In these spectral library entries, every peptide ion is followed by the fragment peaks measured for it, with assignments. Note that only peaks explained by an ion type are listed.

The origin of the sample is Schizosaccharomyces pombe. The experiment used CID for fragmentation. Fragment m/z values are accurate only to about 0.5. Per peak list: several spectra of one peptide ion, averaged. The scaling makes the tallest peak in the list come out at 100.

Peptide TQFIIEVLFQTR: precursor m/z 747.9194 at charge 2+
377.2	11	b(3)+
404.2	19	y(3)+
551.2	100	y(4)+
603.3	6	b(5)+
732.5	23	b(6)+
739.0	36	precursor-H2O++
814.5	7	b(7)-NH3+
892.6	21	y(7)+
926.4	25	b(8)-H2O+
944.5	50	b(8)+
1005.6	24	y(8)+
1091.6	30	b(9)+
1265.6	14	y(10)+
1320.8	10	b(11)+
Conf.: almost certain, 99%

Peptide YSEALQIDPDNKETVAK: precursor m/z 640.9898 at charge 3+
223.1	3	a(2)+
251.2	5	b(2)+
451.2	3	b(4)+
501.5	50	y(9)++
558.8	9	y(10)++
564.2	4	b(5)+
606.3	10	y(11)-H2O++
615.3	20	y(11)++
670.6	12	y(12)-H2O++
692.3	3	b(6)+
736.2	32	y(13)++
771.6	40	y(14)++
827.2	11	y(15)-H2O++
836.1	100	y(15)++
879.7	34	y(16)++
920.4	7	b(8)+
Conf.: almost certain, 99%